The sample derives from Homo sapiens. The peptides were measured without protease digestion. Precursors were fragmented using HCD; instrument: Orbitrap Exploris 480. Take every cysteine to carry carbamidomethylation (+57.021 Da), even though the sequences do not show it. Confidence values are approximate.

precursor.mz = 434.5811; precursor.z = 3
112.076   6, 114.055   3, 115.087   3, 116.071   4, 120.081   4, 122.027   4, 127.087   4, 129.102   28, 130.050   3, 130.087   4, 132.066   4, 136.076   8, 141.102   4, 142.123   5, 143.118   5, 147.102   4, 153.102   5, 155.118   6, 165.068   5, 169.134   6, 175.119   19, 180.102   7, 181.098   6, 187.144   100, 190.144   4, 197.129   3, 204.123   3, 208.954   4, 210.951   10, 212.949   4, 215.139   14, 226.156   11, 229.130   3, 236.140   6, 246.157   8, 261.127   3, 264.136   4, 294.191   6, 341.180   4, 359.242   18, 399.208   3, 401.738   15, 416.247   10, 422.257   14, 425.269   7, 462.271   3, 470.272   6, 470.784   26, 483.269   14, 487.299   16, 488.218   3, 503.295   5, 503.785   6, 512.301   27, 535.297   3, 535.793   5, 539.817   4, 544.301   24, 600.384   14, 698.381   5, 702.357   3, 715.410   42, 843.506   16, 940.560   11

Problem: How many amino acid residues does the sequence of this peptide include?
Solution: Residue count: 11.

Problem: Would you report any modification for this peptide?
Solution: Yes, as follows: oxidation on M3.

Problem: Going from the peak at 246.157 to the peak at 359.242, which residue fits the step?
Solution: That is a gap of 113.085, so it matches leucine or isoleucine (L/I) (residue mass 113.084).

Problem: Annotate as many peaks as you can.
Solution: y1+ 175.119, a2+ 187.144, b2-H2O+ 197.129, b2+ 215.139, int PK 226.156, y2-NH3+ 229.130, y2+ 246.157, int IM(ox) 261.127, int PKD 341.180, y3+ 359.242, y7++ 422.257, y8-NH3++ 462.271, y4-NH3+ 470.272, y8++ 470.784, y4+ 487.299, int M(ox)PKD 488.218, y9-CH4SO++ 512.301, y9-H2O++ 535.297, y9-NH3++ 535.793, y9++ 544.301, y5+ 600.384, y6-NH3+ 698.381, b6+ 702.357, y6+ 715.410, y7+ 843.506, y8+ 940.560

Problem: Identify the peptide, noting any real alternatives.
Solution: TIM(ox)PKDIQLAR
Probability correct: 0.99
Not ruled out: n/a

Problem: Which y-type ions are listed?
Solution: y1, y2, y3, y4, y5, y6, y7, y8 and y9.

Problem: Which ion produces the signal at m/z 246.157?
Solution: m/z: 246.157 | Ion: y2+ | Description: the last 2 residues (AR), charge 1+